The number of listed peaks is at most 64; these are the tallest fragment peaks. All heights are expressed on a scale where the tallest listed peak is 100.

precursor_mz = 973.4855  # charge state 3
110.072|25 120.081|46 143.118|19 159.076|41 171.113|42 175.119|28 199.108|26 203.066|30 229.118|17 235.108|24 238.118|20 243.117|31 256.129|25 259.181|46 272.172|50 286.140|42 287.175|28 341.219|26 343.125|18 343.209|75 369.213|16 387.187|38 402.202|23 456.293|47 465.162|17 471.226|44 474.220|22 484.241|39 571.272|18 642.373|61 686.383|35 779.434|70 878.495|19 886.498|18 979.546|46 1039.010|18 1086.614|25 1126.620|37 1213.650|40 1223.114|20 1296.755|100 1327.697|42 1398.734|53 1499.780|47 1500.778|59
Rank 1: TGLDSPTGIDFSDITANSFTVHWIAPR
Reliability: 99%
Modified residues: none; Chemical formula: C131H196N34O42; Theoretical neutral mass: 2917.4246 Da; Intensity explained: 76%; Bond coverage: 18 of 26; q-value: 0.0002; Organism: Equus caballus; Precursor neutral mass: 2917.435 Da
Marked peaks:
ion	m/z
y1	175.119
y2	272.172
y3	343.209
y4	456.293
y5	642.373
y6	779.434
y7	878.495
y8	979.546
y9	1126.620
y10	1213.650
y11	1327.697
y12	1398.734
y13	1499.780
y18^2+	1039.010
y22^2+	1223.114
b2	159.076
b4	387.187
b5	474.220
b6	571.272
int. GL-CO	143.118
int. GL	171.113
int. PT	199.108
int. DS	203.066
int. LD	229.118
int. FS	235.108
int. PTG-H2O	238.118
int. PTG	256.129
int. GLD	286.140
int. PTGI	369.213
int. DFSD	465.162
int. PTGID	484.241
Imm-H	110.072
Imm-F	120.081
y13 isotope	1500.778

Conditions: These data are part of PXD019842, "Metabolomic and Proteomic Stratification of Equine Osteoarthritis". Species sampled: Equus caballus. Sample conditions: material: synovial fluid; extract: ProteoMiner depleted. Protease for the digest: trypsin. What were the spectra measured on? Q Exactive.